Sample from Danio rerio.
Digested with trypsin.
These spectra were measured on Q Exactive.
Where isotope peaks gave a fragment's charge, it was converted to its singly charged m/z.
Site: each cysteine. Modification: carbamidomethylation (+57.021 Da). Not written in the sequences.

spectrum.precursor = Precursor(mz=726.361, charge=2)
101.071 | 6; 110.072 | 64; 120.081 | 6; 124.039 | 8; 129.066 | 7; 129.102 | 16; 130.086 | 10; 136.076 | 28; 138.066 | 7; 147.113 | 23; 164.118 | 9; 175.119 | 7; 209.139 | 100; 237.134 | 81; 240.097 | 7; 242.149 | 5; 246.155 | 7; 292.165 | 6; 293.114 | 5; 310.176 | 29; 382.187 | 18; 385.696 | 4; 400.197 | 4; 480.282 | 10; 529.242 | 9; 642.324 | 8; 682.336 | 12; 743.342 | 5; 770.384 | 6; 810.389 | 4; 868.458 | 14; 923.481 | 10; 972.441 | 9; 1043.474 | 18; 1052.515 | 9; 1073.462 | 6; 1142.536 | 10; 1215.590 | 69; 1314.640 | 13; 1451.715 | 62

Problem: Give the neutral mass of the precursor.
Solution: Neutral mass = 2 × (m/z − 1.00728) = 1450.707 Da.

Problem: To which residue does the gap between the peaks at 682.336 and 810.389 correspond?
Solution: The gap amounts to 128.053; the matching residue is glutamine (Q) at residue mass 128.059.

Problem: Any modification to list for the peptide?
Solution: Modifications to report: none.

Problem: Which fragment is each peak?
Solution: 147.113 y1 +K | 310.176 y2 +Y | 480.282 y4 +AV | 682.336 y6 +SD | 810.389 y7 +Q | 923.481 y8 +L | 1052.515 y9 +E | 1215.590 y10 +Y | 1314.640 y11 +V | 237.134 b2 +HV | 400.197 b3 +Y | 529.242 b4 +E | 642.324 b5 +L | 770.384 b6 +Q | 385.696 b6++ | 972.441 b8 +SD | 1043.474 b9 +A | 1142.536 b10 +V | 129.102 y1-H2O | 130.086 y1-NH3 | 292.165 y2-H2O | 382.187 b3-H2O | 209.139 a2 | 1451.715 p | 242.149 int. LQ | 293.114 int. YE | 101.071 immonium Q | 110.072 immonium H | 136.076 immonium Y

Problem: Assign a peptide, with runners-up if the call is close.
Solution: HVYELQSDAVYK, probability 0.99

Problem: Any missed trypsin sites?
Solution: No.